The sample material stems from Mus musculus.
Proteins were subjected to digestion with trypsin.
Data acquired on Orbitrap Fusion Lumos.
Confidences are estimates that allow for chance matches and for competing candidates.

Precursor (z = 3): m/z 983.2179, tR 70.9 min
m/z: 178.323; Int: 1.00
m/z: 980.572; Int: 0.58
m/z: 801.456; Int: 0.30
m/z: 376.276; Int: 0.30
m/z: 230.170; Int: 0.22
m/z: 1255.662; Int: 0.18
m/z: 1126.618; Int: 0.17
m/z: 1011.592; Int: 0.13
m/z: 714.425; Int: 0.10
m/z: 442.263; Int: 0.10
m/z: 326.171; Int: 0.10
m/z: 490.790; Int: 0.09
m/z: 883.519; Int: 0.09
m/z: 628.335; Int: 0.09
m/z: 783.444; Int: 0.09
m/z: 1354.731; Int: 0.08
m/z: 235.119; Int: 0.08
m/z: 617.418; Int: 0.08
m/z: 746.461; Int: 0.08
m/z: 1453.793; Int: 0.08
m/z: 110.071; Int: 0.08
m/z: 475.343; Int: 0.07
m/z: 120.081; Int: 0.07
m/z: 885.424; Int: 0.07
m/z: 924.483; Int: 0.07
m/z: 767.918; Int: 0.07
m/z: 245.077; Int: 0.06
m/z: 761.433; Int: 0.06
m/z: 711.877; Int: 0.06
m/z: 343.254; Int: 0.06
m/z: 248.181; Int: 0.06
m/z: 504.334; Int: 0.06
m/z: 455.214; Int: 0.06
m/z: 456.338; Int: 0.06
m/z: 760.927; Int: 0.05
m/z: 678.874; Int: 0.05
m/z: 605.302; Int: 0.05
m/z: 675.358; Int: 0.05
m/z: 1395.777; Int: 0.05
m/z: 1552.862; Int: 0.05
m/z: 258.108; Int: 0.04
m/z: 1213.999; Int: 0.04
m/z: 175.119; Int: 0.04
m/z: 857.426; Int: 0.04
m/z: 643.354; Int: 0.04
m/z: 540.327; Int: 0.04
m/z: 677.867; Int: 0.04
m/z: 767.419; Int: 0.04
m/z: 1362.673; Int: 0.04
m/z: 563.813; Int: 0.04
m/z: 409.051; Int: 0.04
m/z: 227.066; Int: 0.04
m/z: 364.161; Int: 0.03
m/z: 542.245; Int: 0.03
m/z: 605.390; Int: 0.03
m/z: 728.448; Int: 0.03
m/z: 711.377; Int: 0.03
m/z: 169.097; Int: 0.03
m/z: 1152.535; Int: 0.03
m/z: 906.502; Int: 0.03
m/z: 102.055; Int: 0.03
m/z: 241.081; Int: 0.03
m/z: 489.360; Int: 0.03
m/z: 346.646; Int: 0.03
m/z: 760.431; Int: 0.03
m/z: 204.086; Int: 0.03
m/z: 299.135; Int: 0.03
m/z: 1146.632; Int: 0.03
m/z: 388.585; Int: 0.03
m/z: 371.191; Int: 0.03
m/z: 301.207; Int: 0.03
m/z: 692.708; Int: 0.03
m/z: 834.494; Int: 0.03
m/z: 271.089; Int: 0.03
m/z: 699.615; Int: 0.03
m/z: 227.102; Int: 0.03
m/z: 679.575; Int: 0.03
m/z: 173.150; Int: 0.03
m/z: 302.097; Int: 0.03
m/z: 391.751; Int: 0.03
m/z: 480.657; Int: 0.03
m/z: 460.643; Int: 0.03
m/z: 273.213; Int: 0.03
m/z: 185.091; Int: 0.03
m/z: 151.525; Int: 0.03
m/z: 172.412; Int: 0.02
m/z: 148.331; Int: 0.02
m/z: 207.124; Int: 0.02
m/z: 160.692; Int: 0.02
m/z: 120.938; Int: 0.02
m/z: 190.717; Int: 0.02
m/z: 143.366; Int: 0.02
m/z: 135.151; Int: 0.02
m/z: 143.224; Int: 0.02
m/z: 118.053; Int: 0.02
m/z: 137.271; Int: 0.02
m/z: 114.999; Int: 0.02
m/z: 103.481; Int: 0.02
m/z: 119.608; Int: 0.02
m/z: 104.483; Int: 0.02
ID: [TMT6plex]-LIEESPIDEVVVTNTVPHELQK[TMT6plex] [99%]
Precursor mass error: -0.0 ppm | Intensity explained: 52% | Protein match: Phosphoribosyl pyrophosphate synthase-associated protein 1 (Prpsap1, Q9D0M1) | Precursor neutral mass: 2946.632 Da | Order not shown by the fragments: P6-I7, T13-T15
Fragment ions:
y1: 376.276
y2: 504.334
y3: 617.418
y4: 746.461
y5: 883.519
y5++: 442.263
y6: 980.572
y6++: 490.790
y7++: 540.327
y10: 1395.777
b1: 343.254
b2: 456.338
b4: 714.425
b5: 801.456
b7: 1011.592
b8: 1126.618
b9: 1255.662
b10: 1354.731
b11: 1453.793
b12: 1552.862
y4-H2O: 728.448
b5-H2O: 783.444
int. SP: 185.091
int. PH-CO: 207.124
int. DE-H2O: 227.066
int. PH: 235.119
int. DE: 245.077
int. PID: 326.171
int. PHE: 364.161
int. ELQ: 371.191
int. PIDE: 455.214
int. PHELQ: 605.302
imm(E): 102.055
imm(H): 110.071
whole tag: 230.170